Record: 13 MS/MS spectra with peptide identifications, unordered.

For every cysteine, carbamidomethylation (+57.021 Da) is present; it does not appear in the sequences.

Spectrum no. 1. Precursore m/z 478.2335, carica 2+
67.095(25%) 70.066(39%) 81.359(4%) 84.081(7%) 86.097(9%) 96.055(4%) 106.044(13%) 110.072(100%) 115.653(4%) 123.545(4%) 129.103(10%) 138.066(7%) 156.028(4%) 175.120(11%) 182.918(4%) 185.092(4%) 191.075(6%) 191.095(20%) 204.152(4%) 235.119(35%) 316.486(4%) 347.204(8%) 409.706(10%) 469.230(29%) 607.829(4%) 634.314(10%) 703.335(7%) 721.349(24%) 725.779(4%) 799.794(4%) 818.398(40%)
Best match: HPSASEATR
Confidence: 0.99
Theoretical neutral mass: 954.4519 Da; Precursor mass error: +0.6 ppm; Protein match: Uncharacterized protein (SRIMR7_15370, A0ABY3Z097); Organism: Streptomyces rimosus; Order not shown by the fragments: A4-E6, A7-T8
Peak assignments:
* 70.066 = immonium P
* 110.072 = immonium H
* 175.120 = y1
* 185.092 = internal-PS
* 235.119 = b2
* 347.204 = y3
* 409.706 = y8 2+
* 469.230 = precursor-H2O 2+
* 634.314 = y6
* 703.335 = y7-H2O
* 721.349 = y7
* 818.398 = y8

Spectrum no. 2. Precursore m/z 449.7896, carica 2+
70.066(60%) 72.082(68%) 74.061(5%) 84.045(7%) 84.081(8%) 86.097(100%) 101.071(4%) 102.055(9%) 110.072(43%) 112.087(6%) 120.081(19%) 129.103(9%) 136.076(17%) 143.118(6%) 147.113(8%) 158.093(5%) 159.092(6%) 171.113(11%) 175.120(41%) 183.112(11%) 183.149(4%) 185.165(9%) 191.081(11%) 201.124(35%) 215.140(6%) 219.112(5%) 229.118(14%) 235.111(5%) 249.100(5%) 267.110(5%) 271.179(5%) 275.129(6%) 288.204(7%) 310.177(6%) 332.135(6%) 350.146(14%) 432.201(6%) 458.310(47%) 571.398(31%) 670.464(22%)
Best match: EVVLGILR
Confidence: 0.99
Theoretical neutral mass: 897.5648 Da; Precursor mass error: -0.1 ppm; Protein match: site-specific DNA-methyltransferase (adenine-specific) (SRIMR7_20875, A0ABY3Z3A6); Organism: Streptomyces rimosus; Order not shown by the fragments: E1-V2, G5-I6
Peak assignments:
* 72.082 = immonium V
* 84.045 = immonium E-H2O
* 86.097 = immonium L/I
* 102.055 = a1
* 112.087 = immonium R-NH3
* 143.118 = internal-LG-CO
* 158.093 = y1-NH3
* 171.113 = internal-LG
* 175.120 = y1
* 201.124 = a2
* 229.118 = b2
* 271.179 = y2-NH3
* 288.204 = y2
* 310.177 = b3-H2O
* 458.310 = y4
* 571.398 = y5
* 670.464 = y6

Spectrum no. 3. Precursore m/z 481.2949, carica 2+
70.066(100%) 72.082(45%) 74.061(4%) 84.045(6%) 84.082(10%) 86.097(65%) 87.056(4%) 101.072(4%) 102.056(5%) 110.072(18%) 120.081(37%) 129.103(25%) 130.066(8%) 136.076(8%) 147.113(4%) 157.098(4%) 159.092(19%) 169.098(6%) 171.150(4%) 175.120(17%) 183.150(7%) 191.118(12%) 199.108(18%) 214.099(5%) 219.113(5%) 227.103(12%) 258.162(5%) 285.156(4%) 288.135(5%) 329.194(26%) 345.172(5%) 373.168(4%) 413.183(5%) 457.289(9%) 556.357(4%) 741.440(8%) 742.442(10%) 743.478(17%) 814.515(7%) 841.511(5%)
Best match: FAGSLLVVR
Confidence: 0.90
Theoretical neutral mass: 960.5757 Da; Precursor mass error: -0.4 ppm; Protein match: Phenolphthiocerol synthesis polyketide synthase type I Pks15/1 (SRIMR7_01380, A0ABY3YSA7); Organism: Streptomyces rimosus; Order not shown by the fragments: G3-V8
Peak assignments:
* 72.082 = immonium V
* 86.097 = immonium L/I
* 120.081 = immonium F
* 175.120 = y1
* 191.118 = a2
* 219.113 = b2
* 743.478 = y7
* 814.515 = y8

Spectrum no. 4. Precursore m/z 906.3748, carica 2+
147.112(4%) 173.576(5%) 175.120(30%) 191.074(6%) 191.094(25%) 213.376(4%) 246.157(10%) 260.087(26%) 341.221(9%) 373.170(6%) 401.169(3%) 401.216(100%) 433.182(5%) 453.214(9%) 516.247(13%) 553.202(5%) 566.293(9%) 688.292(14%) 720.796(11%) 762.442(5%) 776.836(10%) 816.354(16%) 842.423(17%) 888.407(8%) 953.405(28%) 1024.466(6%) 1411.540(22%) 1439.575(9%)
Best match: SGDLGDGDAAHQGDDPER
Confidence: 0.90
Theoretical neutral mass: 1810.7354 Da; Precursor mass error: -0.2 ppm; Protein match: Ribonuclease E (rne, A0ABY3Z6B9); Organism: Streptomyces rimosus; Order not shown by the fragments: S1-D3, G5-A10, G13-D14, P16-E17
Peak assignments:
* 175.120 = y1
* 260.087 = b3
* 373.170 = b4
* 401.169 = internal-DLGD
* 401.216 = y3
* 516.247 = y4
* 688.292 = y6
* 776.836 = y15 2+
* 816.354 = y7
* 953.405 = y8
* 1411.540 = b15
* 1439.575 = y14

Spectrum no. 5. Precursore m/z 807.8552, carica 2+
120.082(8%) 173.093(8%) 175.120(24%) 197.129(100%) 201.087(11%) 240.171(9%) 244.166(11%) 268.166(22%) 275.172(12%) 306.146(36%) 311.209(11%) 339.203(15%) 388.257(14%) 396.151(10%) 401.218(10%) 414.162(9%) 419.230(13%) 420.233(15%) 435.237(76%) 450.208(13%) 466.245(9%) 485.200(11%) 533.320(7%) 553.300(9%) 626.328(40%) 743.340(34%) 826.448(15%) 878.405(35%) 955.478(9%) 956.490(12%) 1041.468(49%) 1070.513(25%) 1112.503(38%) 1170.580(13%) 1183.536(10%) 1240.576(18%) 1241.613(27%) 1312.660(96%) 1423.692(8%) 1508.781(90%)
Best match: EASSGAAYAGEADPYR
Confidence: 0.99
Theoretical neutral mass: 1613.6958 Da; Precursor mass error: +0.0 ppm; Protein match: Ribosome-binding factor A (rbfA, A0ABY3YX33); Organism: Streptomyces rimosus; Order not shown by the fragments: A9-D13, P14-Y15
Peak assignments:
* 173.093 = a2
* 175.120 = y1
* 201.087 = b2
* 306.146 = internal-AAY
* 414.162 = b5-H2O
* 435.237 = y3
* 485.200 = b6-H2O
* 743.340 = y15 2+
* 878.405 = y8
* 1041.468 = y9
* 1112.503 = y10
* 1183.536 = y11
* 1240.576 = y12

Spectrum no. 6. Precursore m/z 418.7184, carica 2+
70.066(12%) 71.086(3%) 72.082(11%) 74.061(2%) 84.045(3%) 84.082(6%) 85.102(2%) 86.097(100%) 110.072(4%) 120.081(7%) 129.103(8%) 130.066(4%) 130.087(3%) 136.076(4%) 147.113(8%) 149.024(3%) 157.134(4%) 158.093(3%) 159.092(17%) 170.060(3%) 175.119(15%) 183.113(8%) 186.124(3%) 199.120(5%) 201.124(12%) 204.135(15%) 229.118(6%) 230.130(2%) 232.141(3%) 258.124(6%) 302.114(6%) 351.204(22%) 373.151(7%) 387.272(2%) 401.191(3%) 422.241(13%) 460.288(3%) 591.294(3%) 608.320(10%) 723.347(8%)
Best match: LDWAFGK
Confidence: 0.99
Theoretical neutral mass: 835.4228 Da; Precursor mass error: -0.7 ppm; Protein match: Oxidoreductase (SRIMR7_11770, A0ABY3YYB3); Organism: Streptomyces rimosus; Order not shown by the fragments: none
Peak assignments:
* 84.082 = immonium K-NH3
* 86.097 = immonium L/I
* 120.081 = immonium F
* 129.103 = y1-H2O
* 130.087 = y1-NH3
* 147.113 = y1
* 159.092 = immonium W
* 186.124 = y2-H2O
* 201.124 = a2
* 204.135 = y2
* 229.118 = b2
* 230.130 = internal-WA-CO
* 258.124 = internal-WA
* 302.114 = internal-DW
* 351.204 = y3
* 373.151 = internal-DWA
* 422.241 = y4
* 591.294 = y5-NH3
* 608.320 = y5
* 723.347 = y6

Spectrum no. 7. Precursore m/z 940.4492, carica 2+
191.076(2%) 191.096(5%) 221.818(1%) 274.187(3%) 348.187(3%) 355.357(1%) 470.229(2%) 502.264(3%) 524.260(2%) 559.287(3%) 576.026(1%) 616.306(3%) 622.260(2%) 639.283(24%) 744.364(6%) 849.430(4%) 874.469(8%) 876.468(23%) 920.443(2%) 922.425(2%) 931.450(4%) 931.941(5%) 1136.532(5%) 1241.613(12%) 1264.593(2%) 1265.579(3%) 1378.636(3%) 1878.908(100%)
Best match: RTEHDPLATDGAGGPGGSGK
Confidence: 0.90
Theoretical neutral mass: 1878.8820 Da; Precursor mass error: +1.0 ppm; Protein match: Rod shape-determining protein MreD (SRIMR7_27115, A0ABY3Z7U1); Organism: Streptomyces rimosus; Order not shown by the fragments: R1-H4, P6-L7, A8-D10, G11-A12, P15-G16, G17-K20
Peak assignments:
* 348.187 = y4
* 502.264 = y6
* 524.260 = b4
* 559.287 = y7
* 616.306 = y8
* 622.260 = b5-NH3
* 639.283 = b5
* 744.364 = y10
* 849.430 = b7
* 931.450 = precursor-H2O 2+
* 931.941 = precursor-NH3 2+
* 1136.532 = b10
* 1241.613 = y15
* 1264.593 = b12
* 1378.636 = b14

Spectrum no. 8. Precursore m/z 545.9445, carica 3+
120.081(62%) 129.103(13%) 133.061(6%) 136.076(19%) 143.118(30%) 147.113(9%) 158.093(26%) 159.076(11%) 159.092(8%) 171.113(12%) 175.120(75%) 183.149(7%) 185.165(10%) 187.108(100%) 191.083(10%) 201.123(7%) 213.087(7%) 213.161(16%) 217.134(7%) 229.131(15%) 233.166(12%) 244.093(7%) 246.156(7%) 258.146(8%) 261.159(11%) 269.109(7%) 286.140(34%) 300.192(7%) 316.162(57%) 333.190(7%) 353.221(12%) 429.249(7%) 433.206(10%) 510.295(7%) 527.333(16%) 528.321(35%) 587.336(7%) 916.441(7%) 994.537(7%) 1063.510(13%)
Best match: AVNSYLHMFVSTVPA
Confidence: 0.90
Theoretical neutral mass: 1634.8127 Da; Precursor mass error: -0.6 ppm; Protein match: Multifunctional cyclase-dehydratase-3-O-methyl transferase TcmN (tcmN1, A0ABY3YTA2); Organism: Streptomyces rimosus; Order not shown by the fragments: A1-V2, N3-M8, V10-V13, P14-A15
Peak assignments:
* 120.081 = immonium F
* 136.076 = immonium Y
* 143.118 = a2
* 171.113 = b2
* 187.108 = y2
* 916.441 = b8
* 1063.510 = b9

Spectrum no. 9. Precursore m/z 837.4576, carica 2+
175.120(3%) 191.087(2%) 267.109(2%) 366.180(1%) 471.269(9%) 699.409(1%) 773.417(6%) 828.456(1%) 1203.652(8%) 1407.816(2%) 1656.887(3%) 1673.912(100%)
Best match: HEVVAVVTRPDAPAGR
Confidence: 0.90
Theoretical neutral mass: 1672.9009 Da; Precursor mass error: -0.2 ppm; Protein match: Methionyl-tRNA formyltransferase (fmt, A0ABY3ZBV3); Organism: Streptomyces rimosus; Order not shown by the fragments: H1-E2, V4-D11, A12-G15
Peak assignments:
* 175.120 = y1
* 267.109 = b2
* 366.180 = b3
* 471.269 = y5
* 828.456 = precursor-H2O 2+
* 1203.652 = b11
* 1407.816 = y14
* 1673.912 = precursor

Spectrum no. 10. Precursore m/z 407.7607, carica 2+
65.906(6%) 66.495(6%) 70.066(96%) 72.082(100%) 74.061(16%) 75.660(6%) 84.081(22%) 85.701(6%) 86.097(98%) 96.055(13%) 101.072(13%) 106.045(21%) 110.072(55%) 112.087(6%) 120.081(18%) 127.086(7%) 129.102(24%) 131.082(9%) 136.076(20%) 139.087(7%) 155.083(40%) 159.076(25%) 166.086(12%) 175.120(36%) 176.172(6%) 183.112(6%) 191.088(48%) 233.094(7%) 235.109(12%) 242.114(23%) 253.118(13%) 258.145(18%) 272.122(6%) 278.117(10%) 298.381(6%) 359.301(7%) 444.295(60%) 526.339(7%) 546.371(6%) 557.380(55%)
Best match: TGVIGVLR
Confidence: 0.85
Theoretical neutral mass: 813.5072 Da; Precursor mass error: -0.5 ppm; Order not shown by the fragments: T1-G2, G5-L7
Peak assignments:
* 72.082 = immonium V
* 74.061 = a1
* 86.097 = immonium L/I
* 112.087 = immonium R-NH3
* 131.082 = a2
* 159.076 = b2
* 175.120 = y1
* 258.145 = b3
* 444.295 = y4
* 557.380 = y5

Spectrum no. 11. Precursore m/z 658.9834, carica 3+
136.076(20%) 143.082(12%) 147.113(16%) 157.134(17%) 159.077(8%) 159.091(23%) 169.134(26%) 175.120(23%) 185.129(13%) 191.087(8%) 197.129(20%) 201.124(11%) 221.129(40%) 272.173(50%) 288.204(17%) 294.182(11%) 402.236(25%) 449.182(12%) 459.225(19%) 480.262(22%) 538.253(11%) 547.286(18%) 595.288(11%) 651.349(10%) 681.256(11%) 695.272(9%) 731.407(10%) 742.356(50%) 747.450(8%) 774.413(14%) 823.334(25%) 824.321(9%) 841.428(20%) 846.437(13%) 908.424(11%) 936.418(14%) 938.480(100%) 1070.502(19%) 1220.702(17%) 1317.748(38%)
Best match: AANDGHEQLTPVFDWFK
Confidence: 0.99
Theoretical neutral mass: 1973.9272 Da; Precursor mass error: +0.6 ppm; Protein match: ATPase AAA-type core domain-containing protein (SRIMR7_20865, A0ABY3Z2W4); Organism: Streptomyces rimosus; Order not shown by the fragments: N3-E7
Peak assignments:
* 143.082 = b2
* 147.113 = y1
* 159.091 = immonium W
* 294.182 = y2
* 449.182 = internal-FDW
* 459.225 = internal-PVFD
* 480.262 = y3
* 595.288 = y4
* 695.272 = b7
* 742.356 = y5
* 823.334 = b8
* 841.428 = y6
* 908.424 = y15-NH3 2+
* 936.418 = b9
* 938.480 = y7

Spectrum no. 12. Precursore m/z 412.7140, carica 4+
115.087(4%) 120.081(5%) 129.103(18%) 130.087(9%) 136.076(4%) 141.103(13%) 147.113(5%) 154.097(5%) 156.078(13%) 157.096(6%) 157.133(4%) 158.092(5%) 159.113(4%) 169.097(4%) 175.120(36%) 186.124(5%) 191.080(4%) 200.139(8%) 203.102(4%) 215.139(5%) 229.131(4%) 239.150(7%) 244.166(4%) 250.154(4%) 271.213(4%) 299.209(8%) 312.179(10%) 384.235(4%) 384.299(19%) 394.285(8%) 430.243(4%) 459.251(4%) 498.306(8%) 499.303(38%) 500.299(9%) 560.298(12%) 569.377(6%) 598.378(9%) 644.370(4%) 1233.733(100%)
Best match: TTEGVHHAGVVTFHR
Confidence: 0.90
Theoretical neutral mass: 1646.8277 Da; Precursor mass error: -0.5 ppm; Protein match: Polyketide cyclase / dehydrase and lipid transport (SRIMR7_39305, A0ABY3ZFH0); Organism: Streptomyces rimosus; Order not shown by the fragments: E3-V11
Peak assignments:
* 120.081 = immonium F
* 158.092 = y1-NH3
* 175.120 = y1
* 203.102 = b2
* 312.179 = y2
* 459.251 = y3
* 560.298 = y4

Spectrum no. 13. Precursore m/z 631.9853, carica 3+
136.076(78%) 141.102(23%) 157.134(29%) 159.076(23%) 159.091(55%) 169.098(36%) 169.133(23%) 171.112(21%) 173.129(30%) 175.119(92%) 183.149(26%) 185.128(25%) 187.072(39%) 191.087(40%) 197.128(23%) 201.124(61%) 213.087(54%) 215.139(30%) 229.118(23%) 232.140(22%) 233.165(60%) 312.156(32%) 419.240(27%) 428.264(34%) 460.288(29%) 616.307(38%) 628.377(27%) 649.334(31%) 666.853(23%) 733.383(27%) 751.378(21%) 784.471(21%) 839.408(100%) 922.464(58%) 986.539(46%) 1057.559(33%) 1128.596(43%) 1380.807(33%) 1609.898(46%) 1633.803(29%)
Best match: LFDWGFAASDKVEPVGR
Confidence: 0.99
Theoretical neutral mass: 1892.9421 Da; Precursor mass error: -4.2 ppm; Protein match: D-alanyl-D-alanine carboxypeptidase DacD (dacD, A0ABY3Z030); Organism: Streptomyces rimosus; Order not shown by the fragments: L1-F2, D3-W4, G5-F6, S9-D10, K11-E13, P14-V15
Peak assignments:
* 159.091 = immonium W
* 175.119 = y1
* 232.140 = y2
* 233.165 = a2
* 428.264 = y4
* 666.853 = y13 2+
* 751.378 = y14-NH3 2+
* 784.471 = y7
* 986.539 = y9
* 1057.559 = y10
* 1128.596 = y11
* 1633.803 = y15

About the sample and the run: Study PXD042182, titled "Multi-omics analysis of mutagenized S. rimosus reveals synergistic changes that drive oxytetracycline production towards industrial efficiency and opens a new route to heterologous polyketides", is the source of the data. Sampled organism(s): Streptomyces rimosus subsp. rimosus. Digestion enzyme: trypsin. Analysis was carried out on Q Exactive HF. Peaks come from MaxQuant's processed lists, in which most multiply charged fragments are given as 1+.